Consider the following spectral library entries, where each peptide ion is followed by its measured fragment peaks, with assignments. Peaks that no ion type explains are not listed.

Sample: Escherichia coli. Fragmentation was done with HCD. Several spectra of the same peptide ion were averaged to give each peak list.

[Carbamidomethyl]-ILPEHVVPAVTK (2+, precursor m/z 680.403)
110.073 16 H immonium
129.103 22 y_1-H2O
130.087 5 y_1-NH3
143.119 100 a_1
147.114 14 y_1
248.164 16 y_2
256.204 96 a_2
268.168 6 int. VPA
284.199 11 b_2
364.166 12 int. PEH
463.233 16 int. PEHV
515.321 34 y_5
538.813 9 y_10^2
562.301 26 int. PEHVV
614.391 14 y_6
713.460 10 y_7
845.492 5 b_7
850.513 6 y_8
1076.622 35 y_10
Match probability: 0.99

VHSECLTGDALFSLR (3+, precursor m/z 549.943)
120.081 46 F immonium
175.119 45 y_1
237.135 22 b_2
274.103 10 int. TGD
375.236 30 y_3
402.229 18 y_7-H2O^2
453.211 11 b_4
522.304 100 y_4
556.218 18 b_5
635.390 43 y_5
669.304 25 b_6
706.421 21 y_6
803.445 13 y_7-H2O
821.456 10 y_7
878.475 20 y_8
879.466 12 y_8 isotope
942.402 20 b_9
1013.442 11 b_10
Match probability: 0.99